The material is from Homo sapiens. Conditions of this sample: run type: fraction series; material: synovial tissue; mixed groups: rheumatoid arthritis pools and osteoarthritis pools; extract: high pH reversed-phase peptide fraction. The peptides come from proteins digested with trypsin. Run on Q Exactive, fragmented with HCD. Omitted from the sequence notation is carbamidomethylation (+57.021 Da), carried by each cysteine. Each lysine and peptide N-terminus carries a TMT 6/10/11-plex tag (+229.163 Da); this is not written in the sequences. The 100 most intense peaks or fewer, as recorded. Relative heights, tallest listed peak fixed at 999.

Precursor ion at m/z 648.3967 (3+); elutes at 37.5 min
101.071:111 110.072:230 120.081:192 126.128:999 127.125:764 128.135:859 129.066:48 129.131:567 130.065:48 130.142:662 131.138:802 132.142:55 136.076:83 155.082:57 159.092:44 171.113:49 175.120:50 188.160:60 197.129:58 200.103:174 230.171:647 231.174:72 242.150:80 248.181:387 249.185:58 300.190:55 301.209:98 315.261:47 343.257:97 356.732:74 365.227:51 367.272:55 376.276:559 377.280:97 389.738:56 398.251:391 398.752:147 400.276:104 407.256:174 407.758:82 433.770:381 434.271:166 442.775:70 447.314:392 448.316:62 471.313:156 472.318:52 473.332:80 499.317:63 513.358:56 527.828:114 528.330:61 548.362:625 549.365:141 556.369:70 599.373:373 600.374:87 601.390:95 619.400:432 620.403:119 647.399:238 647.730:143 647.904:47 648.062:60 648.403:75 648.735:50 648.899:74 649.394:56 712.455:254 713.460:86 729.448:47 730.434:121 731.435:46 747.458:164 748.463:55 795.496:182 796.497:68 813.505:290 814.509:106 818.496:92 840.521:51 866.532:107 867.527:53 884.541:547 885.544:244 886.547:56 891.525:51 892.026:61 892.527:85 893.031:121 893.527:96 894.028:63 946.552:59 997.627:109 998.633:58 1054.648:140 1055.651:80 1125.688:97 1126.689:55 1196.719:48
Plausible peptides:
* IQQLTALGAAQATAK (99%)
Mods: only the fixed ones
Precursor error: +3.4 ppm
Matched intensity: 72%
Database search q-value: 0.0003
Protein match: Prefoldin subunit 5 (PFDN5, Q99471)
Taxon: Homo sapiens
Neutral mass: 1942.168 Da
Stretches of unproven order: none
Ion assignments: 376.276 y1, 447.314 y2, 548.362 y3, 619.400 y4, 747.458 y5, 818.496 y6, 946.552 y8, 343.257 b1, 471.313 b2, 599.373 b3, 712.455 b4, 813.505 b5, 884.541 b6, 997.627 b7, 1054.648 b8, 1125.688 b9, 1196.719 b10, 601.390 y4-H2O, 729.448 y5-H2O, 730.434 y5-NH3, 365.227 y5-H2O++, 795.496 b5-H2O, 866.532 b6-H2O, 315.261 a1, 129.066 int GA, 171.113 int LG, 200.103 int AQ, 242.150 int QL, 101.071 Imm-Q, 230.171 intact tag, 126.128 reporter, 127.125 reporter, 128.135 reporter, 129.131 reporter, 130.142 reporter, 131.138 reporter, 132.142 reporter iso1, 231.174 intact tag iso1, 377.280 y1 iso1, 448.316 y2 iso1, 472.318 b2 iso1, 549.365 y3 iso1, 600.374 b3 iso1, 620.403 y4 iso1, 713.460 b4 iso1, 731.435 y5-NH3 iso1, 748.463 y5 iso1, 796.497 b5-H2O iso1, 814.509 b5 iso1, 885.544 b6 iso1, 886.547 b6 iso2, 998.633 b7 iso1, 1055.651 b8 iso1, 1126.689 b9 iso1